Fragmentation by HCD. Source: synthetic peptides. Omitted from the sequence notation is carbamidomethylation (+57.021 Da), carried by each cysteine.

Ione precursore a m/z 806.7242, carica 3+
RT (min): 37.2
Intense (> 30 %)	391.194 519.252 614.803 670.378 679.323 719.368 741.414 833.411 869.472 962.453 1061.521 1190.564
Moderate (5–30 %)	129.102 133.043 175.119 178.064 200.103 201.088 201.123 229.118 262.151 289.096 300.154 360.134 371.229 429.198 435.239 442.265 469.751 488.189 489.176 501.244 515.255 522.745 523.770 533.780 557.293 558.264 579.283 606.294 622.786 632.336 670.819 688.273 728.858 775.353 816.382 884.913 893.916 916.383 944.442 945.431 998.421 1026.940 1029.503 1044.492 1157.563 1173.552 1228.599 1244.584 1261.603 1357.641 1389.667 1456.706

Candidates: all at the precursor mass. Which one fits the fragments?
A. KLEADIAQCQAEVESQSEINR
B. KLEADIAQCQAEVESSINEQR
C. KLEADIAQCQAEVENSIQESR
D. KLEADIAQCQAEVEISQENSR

Result: C, KLEADIAQCQAEVENSIQESR.

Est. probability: 99%
Matched peaks: 962.45: y(8), 833.41: y(7), 1061.52: y(9), 519.25: y(4), 869.47: b(8), 670.38: b(6), 614.80: b(11)++, 1190.56: y(10), 741.41: b(7), 719.37: y(6), 391.19: y(3), 679.32: b(12)++, 1261.60: y(11), 632.34: y(5), 262.15: y(2), 289.10: int QC, 945.43: y(8)-NH3, 1357.64: b(12), 1029.50: b(9), 557.29: b(5), 579.28: b(10)++, 1157.56: b(10), 515.26: b(9)++, 1228.60: b(11), 435.24: b(8)++, 229.12: int DI, 728.86: b(13)++, 360.13: int AQC, 816.38: y(7)-NH3, 1044.49: y(9)-NH3, 489.18: int CQAE, 175.12: y(1), 944.44: y(8)-H2O, 201.09: int EA, 893.92: b(16)++, 200.10: int AQ, 133.04: C(cam) immonium, 371.23: b(3), 622.79: y(11)-NH3++, 1244.58: y(11)-NH3, 1456.71: b(13), 606.29: b(11)-NH3++, 442.27: b(4), 488.19: int AQCQ, 201.12: int SI, 429.20: int LEAD, 884.91: b(16)-H2O++, 1389.67: y(12), 300.15: int ADI, 775.35: y(13)++, 501.24: y(4)-H2O